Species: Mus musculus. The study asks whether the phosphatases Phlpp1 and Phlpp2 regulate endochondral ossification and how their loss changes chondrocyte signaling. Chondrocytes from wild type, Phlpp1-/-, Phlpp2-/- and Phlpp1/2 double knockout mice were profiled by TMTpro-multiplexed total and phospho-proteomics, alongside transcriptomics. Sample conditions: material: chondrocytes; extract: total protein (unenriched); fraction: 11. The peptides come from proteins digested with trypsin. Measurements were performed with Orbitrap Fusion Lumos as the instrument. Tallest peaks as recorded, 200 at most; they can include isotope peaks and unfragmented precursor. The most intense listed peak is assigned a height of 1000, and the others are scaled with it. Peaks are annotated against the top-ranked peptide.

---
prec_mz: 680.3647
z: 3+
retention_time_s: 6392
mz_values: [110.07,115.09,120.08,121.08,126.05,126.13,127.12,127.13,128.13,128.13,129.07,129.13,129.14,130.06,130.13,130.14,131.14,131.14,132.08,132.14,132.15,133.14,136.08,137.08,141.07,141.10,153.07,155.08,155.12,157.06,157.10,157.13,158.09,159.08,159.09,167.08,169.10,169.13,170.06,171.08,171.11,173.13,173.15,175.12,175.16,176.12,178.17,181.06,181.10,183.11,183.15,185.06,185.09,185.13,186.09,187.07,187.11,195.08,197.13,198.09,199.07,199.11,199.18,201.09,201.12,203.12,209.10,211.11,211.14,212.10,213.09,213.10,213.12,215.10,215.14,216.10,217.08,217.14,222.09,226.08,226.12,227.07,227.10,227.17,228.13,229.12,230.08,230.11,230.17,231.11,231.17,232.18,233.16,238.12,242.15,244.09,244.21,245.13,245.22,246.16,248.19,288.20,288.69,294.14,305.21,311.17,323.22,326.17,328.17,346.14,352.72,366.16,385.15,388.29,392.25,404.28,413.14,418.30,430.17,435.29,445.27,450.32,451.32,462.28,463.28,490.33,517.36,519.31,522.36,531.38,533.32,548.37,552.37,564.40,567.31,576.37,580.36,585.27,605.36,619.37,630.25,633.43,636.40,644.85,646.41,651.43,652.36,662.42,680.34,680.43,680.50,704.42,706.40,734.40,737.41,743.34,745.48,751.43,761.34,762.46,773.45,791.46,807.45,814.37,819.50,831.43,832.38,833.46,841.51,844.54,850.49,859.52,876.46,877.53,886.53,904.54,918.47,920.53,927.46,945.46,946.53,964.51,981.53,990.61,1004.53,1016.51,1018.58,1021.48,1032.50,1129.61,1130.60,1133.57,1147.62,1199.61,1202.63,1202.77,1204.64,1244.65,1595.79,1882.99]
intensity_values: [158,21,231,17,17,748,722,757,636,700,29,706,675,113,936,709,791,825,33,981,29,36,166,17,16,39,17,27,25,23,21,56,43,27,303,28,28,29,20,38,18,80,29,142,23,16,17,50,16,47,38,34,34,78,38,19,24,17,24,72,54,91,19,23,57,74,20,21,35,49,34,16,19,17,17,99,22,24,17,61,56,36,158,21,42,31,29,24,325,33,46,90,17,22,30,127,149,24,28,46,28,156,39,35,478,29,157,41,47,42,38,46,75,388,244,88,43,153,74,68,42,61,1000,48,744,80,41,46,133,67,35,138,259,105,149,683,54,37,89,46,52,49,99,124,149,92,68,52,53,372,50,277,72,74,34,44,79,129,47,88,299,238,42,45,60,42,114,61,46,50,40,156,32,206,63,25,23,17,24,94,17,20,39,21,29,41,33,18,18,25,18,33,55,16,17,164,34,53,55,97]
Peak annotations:
  451.32 y1
  522.36 y2
  636.40 y3
  751.43 y4
  850.49 y5
  981.53 y6
  185.13 b2
  761.34 b8
  832.38 b9
  945.46 b10
  619.37 y3-NH3
  734.40 y4-NH3
  833.46 y5-NH3
  964.51 y6-NH3
  743.34 b8-H2O
  814.37 b9-H2O
  927.46 b10-H2O
  157.13 a2
  120.08 Imm-F
  305.21 tag ion
  126.13 reporter ion
  127.12 reporter ion
  127.13 reporter ion
  128.13 reporter ion
  128.13 reporter ion
  129.13 reporter ion
  129.14 reporter ion
  130.13 reporter ion
  130.14 reporter ion
  131.14 reporter ion
  131.14 reporter ion
  132.14 reporter ion
  132.15 reporter ion
  133.14 reporter ion
  121.08 Imm-F iso1
Proposed peptide: IAEGFGDAALIMVDNAK(tmtpro) - 0.99
Modifications: a TMTpro tag on K17; Formula: C84[13C]7H148N20[15N]2O28S; Theoretical neutral mass: 2038.0730 Da; Error: -0.3 ppm; Explained intensity: 50%; Cleavages seen: 10 of 16; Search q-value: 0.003; Residues whose order the peaks leave open: I1-A2, E3-A8